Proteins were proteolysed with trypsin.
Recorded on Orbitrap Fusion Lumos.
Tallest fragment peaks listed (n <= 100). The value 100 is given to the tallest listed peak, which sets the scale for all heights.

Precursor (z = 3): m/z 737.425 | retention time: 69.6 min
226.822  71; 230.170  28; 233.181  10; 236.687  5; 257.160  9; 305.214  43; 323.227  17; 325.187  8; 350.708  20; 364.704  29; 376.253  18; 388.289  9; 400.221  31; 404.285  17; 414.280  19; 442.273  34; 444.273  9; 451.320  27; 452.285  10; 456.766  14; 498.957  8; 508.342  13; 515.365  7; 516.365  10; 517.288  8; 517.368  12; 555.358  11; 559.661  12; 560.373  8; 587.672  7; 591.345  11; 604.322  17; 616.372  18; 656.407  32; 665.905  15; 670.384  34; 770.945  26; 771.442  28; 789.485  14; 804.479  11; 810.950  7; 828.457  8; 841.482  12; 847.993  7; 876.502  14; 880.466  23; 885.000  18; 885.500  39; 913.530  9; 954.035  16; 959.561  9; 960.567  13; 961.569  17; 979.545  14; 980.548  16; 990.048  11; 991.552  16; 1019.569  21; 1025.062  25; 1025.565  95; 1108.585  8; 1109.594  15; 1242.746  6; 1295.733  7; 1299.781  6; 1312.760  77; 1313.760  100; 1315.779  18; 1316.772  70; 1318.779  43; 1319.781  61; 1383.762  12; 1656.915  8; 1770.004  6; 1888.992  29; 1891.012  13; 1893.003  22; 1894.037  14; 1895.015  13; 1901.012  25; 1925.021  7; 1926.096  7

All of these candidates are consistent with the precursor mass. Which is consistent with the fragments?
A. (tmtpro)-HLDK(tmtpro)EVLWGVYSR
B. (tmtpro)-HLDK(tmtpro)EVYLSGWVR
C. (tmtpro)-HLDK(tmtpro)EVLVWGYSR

The answer is (tmtpro)-HLDK(tmtpro)EVYLSGWVR, option B. b and y ions that find a matching peak: 11 for A, 13 for B and 11 for C.

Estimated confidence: 0.99
Fragment ions:
- 257.160: y2-NH3+
- 305.214: whole tag
- 414.280: a1+
- 442.273: b1+
- 517.288: y4+
- 555.358: b2+
- 604.322: y5+
- 616.372: b5++
- 665.905: b6++
- 670.384: b3+
- 770.945: y10++
- 771.442: y10++ iso1
- 828.457: y11++
- 880.466: y7+
- 885.000: y12++
- 979.545: y8+
- 980.548: y8+ iso1
- 1108.585: y9+
- 1313.760: b6-NH3+